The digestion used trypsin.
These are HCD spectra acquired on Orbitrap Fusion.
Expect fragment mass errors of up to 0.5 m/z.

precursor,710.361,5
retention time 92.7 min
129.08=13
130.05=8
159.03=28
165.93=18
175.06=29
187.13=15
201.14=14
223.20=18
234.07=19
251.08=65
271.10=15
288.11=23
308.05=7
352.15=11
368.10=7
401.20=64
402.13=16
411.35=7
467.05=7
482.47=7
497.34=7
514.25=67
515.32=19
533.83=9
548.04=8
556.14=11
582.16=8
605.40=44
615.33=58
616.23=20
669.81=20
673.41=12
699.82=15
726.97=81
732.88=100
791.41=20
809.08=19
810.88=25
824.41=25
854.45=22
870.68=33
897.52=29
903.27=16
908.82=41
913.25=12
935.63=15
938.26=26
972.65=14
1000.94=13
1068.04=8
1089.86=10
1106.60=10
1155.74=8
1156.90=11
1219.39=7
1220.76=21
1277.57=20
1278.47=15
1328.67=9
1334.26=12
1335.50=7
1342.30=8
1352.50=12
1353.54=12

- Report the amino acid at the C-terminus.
  Arginine, written R.

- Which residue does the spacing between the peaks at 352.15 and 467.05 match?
  The gap is 114.90, which matches aspartate (D), residue mass 115.03.

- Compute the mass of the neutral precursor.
  With 1.00728 as the proton mass, (m/z − 1.00728) × 5 = 3546.769 Da.

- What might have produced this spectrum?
  LHTDDELNWLDPGRTLREQGVDENETLLLR
Probability correct: 0.99
Other possibilities: none close

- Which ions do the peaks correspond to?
  159.03 = immonium W, 175.06 = y1, 201.14 = y3(2+), 234.07 = b4(2+) or b2-NH3, 251.08 = b2, 271.10 = y2-NH3, 288.11 = y2, 308.05 = y5(2+), 352.15 = b3, 401.20 = y3, 402.13 = y3 M+1, 467.05 = b4, 497.34 = y4-NH3, 514.25 = y4, 515.32 = y4 M+1, 582.16 = b5, 615.33 = y5, 616.23 = y5 M+1, 732.88 = y19(3+), 824.41 = b7, 854.45 = b22(3+), 870.68 = y22(3+), 897.52 = b23(3+), 908.82 = y23(3+), 935.63 = b24(3+), 938.26 = b8, 1219.39 = b10-H2O, 1352.50 = b11, 1353.54 = b11 M+1

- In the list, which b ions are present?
  b2, b3, b4, b5, b7, b8, b11, b22, b23 and b24.

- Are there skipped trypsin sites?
  Number missed: 2, directly after R14 and R17.

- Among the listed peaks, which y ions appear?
  y1, y2, y3, y4, y5, y19, y22 and y23.

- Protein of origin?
  Talin-1 (XELAEV_18004235mg, A0A974GZT7), residues 237 to 266; the same sequence is also encoded elsewhere (other genes: 3).